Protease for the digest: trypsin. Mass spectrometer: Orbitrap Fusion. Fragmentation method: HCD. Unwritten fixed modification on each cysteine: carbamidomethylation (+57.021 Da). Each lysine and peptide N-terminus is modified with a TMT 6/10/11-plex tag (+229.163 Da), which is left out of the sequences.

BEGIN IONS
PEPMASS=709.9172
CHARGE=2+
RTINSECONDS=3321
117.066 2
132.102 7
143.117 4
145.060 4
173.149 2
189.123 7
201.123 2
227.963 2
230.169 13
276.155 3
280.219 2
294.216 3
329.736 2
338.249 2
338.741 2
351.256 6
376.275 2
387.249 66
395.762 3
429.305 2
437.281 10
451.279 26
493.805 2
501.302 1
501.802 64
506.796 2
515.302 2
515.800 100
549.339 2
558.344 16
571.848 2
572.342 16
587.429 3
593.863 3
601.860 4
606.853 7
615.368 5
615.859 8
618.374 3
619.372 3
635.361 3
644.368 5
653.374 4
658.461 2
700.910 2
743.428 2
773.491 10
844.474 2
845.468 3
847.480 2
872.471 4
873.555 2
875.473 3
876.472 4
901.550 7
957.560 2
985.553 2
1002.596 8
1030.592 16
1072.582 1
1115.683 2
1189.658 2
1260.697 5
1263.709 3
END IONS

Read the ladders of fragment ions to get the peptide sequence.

Precursor: m/z 709.9172; charge: 2+; neutral mass: 1417.820 Da.

y series, C-terminal residue first, counted from water plus a proton (19.018):
y1 132.102: +113.084 = L/I
y2 189.123: +57.021 = G
y3 276.155: +87.032 = S
Last y ion to MH+: 1142.67 = a gap (residues unknown)

b series read N-terminus first; origin at a proton (1.007):
b1 587.429: +586.422 = K(+229.16) with the terminal +229.16
b2 658.461: +71.032 = A
b3 773.491: +115.030 = D
b4 901.550: +128.059 = Q
b5 1030.592: +129.042 = E

From b 1030.592, y 276.155 and the neutral mass: 113.09 = L/I

Calculated mass 1417.818 Da; matched peptide KADQEISGL. The masses do not tell L from I, so that choice is not read from the ladders.

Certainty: 99%
Assignments:
* 132.102 = y1
* 189.123 = y2
* 276.155 = y3
* 587.429 = b1
* 658.461 = b2
* 773.491 = b3
* 901.550 = b4
* 451.279 = b4++
* 1030.592 = b5
* 515.800 = b5++
* 572.342 = b6++
* 615.859 = b7++
* 644.368 = b8++
* 506.796 = b5-H2O++
* 606.853 = b7-H2O++
* 635.361 = b8-H2O++
* 873.555 = a4
* 1002.596 = a5
* 700.910 = precursor-H2O++
* 117.066 = int SG-CO
* 145.060 = int SG
* 201.123 = int IS
* 230.169 = whole tag